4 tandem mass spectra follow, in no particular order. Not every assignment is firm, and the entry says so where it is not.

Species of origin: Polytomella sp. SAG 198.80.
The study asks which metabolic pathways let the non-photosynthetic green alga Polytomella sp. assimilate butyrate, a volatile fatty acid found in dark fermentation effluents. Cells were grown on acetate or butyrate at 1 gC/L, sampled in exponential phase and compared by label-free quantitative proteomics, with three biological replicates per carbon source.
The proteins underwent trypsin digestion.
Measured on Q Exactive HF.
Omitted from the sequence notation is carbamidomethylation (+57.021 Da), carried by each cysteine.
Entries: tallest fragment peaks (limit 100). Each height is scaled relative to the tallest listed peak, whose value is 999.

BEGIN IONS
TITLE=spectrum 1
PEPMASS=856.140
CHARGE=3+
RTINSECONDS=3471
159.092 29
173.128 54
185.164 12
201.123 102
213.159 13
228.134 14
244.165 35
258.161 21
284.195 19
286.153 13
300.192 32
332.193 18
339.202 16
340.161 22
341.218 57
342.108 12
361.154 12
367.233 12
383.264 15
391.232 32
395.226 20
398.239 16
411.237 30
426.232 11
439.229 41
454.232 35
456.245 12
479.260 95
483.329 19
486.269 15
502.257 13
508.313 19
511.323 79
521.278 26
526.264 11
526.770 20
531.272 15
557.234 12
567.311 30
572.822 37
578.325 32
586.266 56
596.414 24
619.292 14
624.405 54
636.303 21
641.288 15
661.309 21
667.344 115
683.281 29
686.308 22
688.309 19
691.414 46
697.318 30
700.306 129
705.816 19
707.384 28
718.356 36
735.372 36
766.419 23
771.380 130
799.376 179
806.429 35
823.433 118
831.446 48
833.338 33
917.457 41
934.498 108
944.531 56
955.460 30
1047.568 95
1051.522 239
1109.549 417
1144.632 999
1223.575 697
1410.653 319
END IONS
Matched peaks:
y3 +GQK	332.193
y4 +F	479.260
y5 +V	578.325
y6 +L	691.414
y7 +D	806.429
y8 +Q	934.498
y9 +L	1047.568
y10 +P	1144.632
y10 2+	572.822
b2 +LV	213.159
b3 +Q	341.218
b5 +IG	511.323
b6 +I	624.405
a2	185.164
a5	483.329
a6	596.414
internal-GAV	228.134
internal-IGI	284.195
internal-PLQ	339.202
internal-PGGGA	340.161
internal-VM(ox)N	361.154
internal-VQIG	398.239
internal-PGGGAV	439.229
internal-PLQD	454.232
internal-QDLV	456.245
internal-PLQDL	567.311
Suggested sequence: LVQIGIPGGGAVM(ox)NVPLQDLVFGQK
Assignment confidence: 0.98
Close rivals: nothing close

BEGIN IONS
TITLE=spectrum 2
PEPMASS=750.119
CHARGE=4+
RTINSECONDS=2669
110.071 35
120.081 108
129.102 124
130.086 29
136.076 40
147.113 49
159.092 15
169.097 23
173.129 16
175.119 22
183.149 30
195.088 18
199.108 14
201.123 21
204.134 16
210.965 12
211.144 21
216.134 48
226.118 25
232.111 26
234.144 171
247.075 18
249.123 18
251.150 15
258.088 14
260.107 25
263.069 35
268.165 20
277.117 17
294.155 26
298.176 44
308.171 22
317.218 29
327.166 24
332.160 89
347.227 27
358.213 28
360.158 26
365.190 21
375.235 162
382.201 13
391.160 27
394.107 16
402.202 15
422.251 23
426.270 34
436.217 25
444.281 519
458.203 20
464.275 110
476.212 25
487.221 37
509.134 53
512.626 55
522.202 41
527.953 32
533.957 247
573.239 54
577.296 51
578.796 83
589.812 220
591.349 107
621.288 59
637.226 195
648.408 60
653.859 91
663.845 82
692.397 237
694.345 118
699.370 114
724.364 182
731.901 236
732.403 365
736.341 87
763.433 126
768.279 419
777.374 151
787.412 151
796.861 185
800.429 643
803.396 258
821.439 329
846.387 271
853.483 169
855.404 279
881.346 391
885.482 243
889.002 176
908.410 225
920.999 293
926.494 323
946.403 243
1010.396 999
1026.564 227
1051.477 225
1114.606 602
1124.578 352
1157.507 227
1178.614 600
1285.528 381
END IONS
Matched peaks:
y1 +K	147.113
y2 +S	234.144
y3 +L	347.227
y4 +P	444.281
y5 +F	591.349
y6 +T	692.397
y7 +E	821.439
y10 +PM(ox)I	1178.614
y10 2+	589.812
y11 2+ +K	653.859
y13 2+ +GV	731.901
y14 2+ +H	800.429
y14 3+	533.957
y16 2+ +GL	885.482
y17 2+ +A	920.999
b3 +KDM(ox)	391.160
b4 +M	522.202
b5 +D	637.226
b6 +M	768.279
b7 +L	881.346
b8 +E	1010.396
b11 +FAG	1285.528
b14 2+ +LHG	796.861
b15 2+ +V	846.387
y1-H2O	129.102
y1-NH3	130.086
y4-H2O	426.270
y10-CH4SO	1114.606
y16-CH4SO 2+	853.483
y17-CH4SO 2+	889.002
b2-H2O	226.118
b3-CH4SO	327.166
b4-CH4SO	458.203
b8-CH4SO	946.403
a2	216.134
internal-LS-CO	173.129
internal-PL-CO	183.149
internal-HG	195.088
internal-LS	201.123
internal-PL	211.144
internal-MD	247.075
internal-TF	249.123
internal-LH	251.150
internal-DM(ox)	263.069
internal-EF	277.117
internal-HGV	294.155
internal-PLS	298.176
internal-GLH	308.171
internal-FPL	358.213
internal-DML	360.158
internal-GLHG	365.190
internal-DM(ox)M	394.107
internal-HGVK	422.251
internal-PM(ox)IE	487.221
internal-DM(ox)MD	509.134
immonium H	110.071
immonium F	120.081
y13 2+ M+1	732.403
Suggested sequence: KDM(ox)MDMLEFAGLHGVKPM(ox)IETFPLSK
Assignment confidence: 0.75
Close rivals: KDMM(ox)DMLEFAGLHGVKPM(ox)IETFPLSK (prob. 0.25)
The fragments leave the site open.

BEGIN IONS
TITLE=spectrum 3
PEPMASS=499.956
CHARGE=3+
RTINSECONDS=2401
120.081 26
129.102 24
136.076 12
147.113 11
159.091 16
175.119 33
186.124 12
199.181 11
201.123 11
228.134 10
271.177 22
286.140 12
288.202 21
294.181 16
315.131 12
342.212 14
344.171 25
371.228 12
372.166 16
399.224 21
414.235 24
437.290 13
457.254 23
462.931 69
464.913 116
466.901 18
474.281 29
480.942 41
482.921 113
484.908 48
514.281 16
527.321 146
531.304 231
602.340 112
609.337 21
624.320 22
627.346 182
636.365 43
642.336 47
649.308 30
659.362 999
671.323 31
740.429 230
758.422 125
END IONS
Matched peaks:
y1 +R	175.119
y2 +I	288.202
y3 +W	474.281
y4 +G	531.304
y5 +A	602.340
y6 +G	659.362
y7 +V	758.422
b3 +NVK	342.212
b6 +IGD	627.346
b7 +I	740.429
y2-NH3	271.177
y3-NH3	457.254
y4-NH3	514.281
y6-NH3	642.336
b4-H2O	437.290
b6-H2O	609.337
a2	186.124
internal-VGA	228.134
internal-IGD	286.140
internal-GAGW	372.166
internal-IGDI	399.224
internal-KIGD	414.235
immonium W	159.091
Suggested sequence: NVKIGDIVGAGWIR
Assignment confidence: 0.99
Close rivals: nothing close

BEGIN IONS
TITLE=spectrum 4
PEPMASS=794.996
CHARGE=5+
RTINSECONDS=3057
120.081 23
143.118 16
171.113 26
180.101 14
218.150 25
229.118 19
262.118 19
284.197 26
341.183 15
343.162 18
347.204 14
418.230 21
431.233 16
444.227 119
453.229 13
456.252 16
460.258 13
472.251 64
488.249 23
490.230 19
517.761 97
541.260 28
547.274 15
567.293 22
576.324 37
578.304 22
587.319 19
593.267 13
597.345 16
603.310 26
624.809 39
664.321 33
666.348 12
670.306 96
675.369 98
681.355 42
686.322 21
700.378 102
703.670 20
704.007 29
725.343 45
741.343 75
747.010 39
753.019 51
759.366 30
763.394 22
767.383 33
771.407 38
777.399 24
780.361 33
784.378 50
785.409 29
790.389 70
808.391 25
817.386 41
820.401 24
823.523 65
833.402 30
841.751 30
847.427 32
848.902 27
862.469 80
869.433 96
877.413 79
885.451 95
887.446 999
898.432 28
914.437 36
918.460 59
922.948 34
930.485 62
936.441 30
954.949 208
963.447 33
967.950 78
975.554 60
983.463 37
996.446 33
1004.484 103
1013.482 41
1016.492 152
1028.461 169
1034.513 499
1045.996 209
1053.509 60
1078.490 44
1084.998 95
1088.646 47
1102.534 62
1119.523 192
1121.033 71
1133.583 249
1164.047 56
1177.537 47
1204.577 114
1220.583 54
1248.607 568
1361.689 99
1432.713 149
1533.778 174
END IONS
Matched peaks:
y2 +AK	218.150
y4 +AE	418.230
y5 +E	547.274
y6 +K	675.369
y7 +D	790.389
y8 +P	887.446
y8 2+	444.227
y9 +F	1034.513
y9 2+	517.761
y10 +V	1133.583
y10 2+	567.293
y11 +D	1248.607
y11 2+	624.809
y12 +I	1361.689
y12 2+	681.355
y13 +A	1432.713
y14 +T	1533.778
y14 2+	767.383
b2 +VA	171.113
b3 +I	284.197
b4 +M(ox)	431.233
b5 +G	488.249
b6 +V	587.319
y8-H2O	869.433
y9-H2O	1016.492
a2	143.118
a5	460.258
internal-ID	229.118
internal-PDK	341.183
internal-PDKEA	541.260
internal-PDKEAE	670.306
immonium F	120.081
Suggested sequence: VAIM(ox)GVGGLGHLAIQFAHAM(ox)GCDVTAIDVFPDKEAEAK
Assignment confidence: 0.99
Close rivals: nothing close